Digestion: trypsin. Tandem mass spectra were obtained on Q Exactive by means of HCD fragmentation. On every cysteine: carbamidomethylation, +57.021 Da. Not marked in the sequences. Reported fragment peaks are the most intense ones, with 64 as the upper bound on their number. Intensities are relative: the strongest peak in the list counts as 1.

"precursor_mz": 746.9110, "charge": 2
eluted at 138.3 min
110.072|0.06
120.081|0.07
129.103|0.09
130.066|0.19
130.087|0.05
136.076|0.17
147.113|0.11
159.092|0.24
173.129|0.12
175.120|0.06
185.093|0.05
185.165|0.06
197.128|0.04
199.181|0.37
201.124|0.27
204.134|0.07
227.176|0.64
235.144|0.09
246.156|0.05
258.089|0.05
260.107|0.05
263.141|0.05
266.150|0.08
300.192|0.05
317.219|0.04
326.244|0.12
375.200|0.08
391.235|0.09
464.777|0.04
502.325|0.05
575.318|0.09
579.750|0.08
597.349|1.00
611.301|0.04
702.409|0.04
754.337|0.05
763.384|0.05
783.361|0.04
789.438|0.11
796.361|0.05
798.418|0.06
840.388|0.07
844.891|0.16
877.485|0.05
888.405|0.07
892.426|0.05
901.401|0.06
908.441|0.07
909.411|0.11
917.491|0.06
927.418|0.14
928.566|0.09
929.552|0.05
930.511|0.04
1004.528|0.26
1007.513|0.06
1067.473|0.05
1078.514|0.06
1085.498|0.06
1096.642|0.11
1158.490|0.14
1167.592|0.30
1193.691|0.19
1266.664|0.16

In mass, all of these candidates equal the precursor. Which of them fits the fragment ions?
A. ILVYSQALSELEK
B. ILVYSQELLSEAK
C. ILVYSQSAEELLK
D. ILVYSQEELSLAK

C, peptide ILVYSQSAEELLK.

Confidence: 0.90
Identified fragments: y1-18 at 129.10; y1-17 at 130.09; Y immonium at 136.08; y1 at 147.11; a2 at 199.18; b2 at 227.18; b3 at 326.24; y4 at 502.33; y6 at 702.41; y7 at 789.44; y8 at 917.49; y9 at 1004.53; y10 at 1167.59; y11 at 1266.66